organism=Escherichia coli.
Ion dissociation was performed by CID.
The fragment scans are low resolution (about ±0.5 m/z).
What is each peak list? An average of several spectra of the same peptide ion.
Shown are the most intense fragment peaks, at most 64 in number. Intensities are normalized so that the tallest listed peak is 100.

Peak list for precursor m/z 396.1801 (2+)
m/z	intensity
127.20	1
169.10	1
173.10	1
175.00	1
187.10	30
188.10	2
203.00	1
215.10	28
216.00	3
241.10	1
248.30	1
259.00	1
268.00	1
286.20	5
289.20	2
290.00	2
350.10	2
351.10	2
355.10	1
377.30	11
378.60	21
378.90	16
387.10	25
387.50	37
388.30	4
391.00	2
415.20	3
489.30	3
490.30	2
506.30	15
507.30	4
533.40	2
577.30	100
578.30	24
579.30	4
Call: DVAESDR - 0.98
PTMs: none | Elemental formula: C30H50N10O15 | Calculated mass: 790.3457 Da | Protein match: Aconitate hydratase B (acnB, P36683) | Residues: 374-380 | Organism: Escherichia coli | Order not fixed by the main ion series: D1-V2, S5-R7
Matched peaks: 187.10 a2 | 215.10 b2 | 286.20 b3 | 289.20 y5²⁺ | 377.30 y3 | 387.50 precursor-H2O²⁺ | 415.20 b4 | 489.30 y4-NH3 | 506.30 y4 | 507.30 y4 isotope | 577.30 y5 | 578.30 y5 isotope